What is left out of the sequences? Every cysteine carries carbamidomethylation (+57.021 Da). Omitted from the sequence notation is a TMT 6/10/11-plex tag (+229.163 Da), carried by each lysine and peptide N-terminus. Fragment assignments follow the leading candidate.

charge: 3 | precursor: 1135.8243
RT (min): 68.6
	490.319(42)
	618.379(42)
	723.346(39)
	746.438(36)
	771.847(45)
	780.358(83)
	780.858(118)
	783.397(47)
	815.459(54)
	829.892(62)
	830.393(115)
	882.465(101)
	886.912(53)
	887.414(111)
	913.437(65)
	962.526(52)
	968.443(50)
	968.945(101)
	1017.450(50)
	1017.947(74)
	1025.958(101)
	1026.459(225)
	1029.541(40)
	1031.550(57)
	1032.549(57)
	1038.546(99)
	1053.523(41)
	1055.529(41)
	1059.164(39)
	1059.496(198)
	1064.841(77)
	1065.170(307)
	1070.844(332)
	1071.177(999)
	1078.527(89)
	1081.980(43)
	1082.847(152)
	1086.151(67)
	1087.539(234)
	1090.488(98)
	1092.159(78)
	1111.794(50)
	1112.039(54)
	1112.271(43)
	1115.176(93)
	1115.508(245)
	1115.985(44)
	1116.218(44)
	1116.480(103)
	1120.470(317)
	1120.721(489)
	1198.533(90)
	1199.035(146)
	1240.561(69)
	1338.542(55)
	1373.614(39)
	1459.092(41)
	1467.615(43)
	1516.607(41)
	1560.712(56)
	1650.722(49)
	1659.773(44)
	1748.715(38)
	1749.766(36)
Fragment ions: 490.319 -> y2 +NK, 618.379 -> y3 +Q, 746.438 -> y4 +Q, 913.437 -> y5 +S(+79.97), 783.397 -> b5, 882.465 -> b6 +V, 1053.523 -> b8 +GN, 780.358 -> b12(2+), 829.892 -> b13(2+) +V, 886.912 -> b14(2+) +N, 968.443 -> b15(2+) +Y, 1025.958 -> b16(2+) +D, 815.459 -> y5-H3PO4, 962.526 -> y6-H3PO4, 1338.542 -> y8-NH3, 771.847 -> b12-NH3(2+), 1017.450 -> b16-NH3(2+), 780.858 -> b12(2+) M+1, 830.393 -> b13(2+) M+1, 887.414 -> b14(2+) M+1, 968.945 -> b15(2+) M+1, 1017.947 -> b16-NH3(2+) M+1, 1026.459 -> b16(2+) M+1
Assignment: NSHTNVGNNNYDVNYDQS(+79.97)FS(+79.97)QQNK 90%
Chemical formula: C131[13C]8H209N39[15N]2O55P2 | Precursor error: +0.3 ppm | Intensity explained: 25% | Bonds covered: 12 of 23 | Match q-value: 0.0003 | Protein's organism: Plasmodium falciparum | Residues whose order the peaks leave open: N1-N5, G7-N8, N9-D12, Q17-F19, N23-K24

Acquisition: Species of origin: Plasmodium falciparum 3D7. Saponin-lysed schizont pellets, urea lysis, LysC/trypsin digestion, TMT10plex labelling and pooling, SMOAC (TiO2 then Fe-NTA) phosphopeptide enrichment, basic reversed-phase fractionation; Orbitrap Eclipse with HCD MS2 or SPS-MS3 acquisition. Recorded for this sample: strain: 3D7 DiCre PP7-HA:loxP; material: schizonts (saponin-lysed parasite pellet); medium: RPMI 1640 with Albumax II in human erythrocytes; extract: SMOAC phosphopeptide enrichment, basic reversed-phase fractionation; tmt channels: vehicle (DMSO) vs rapamycin-induced PP7 disruption, 5 each; fraction: fraction 4. The protease used was trypsin. Instrument: Orbitrap Eclipse, CID.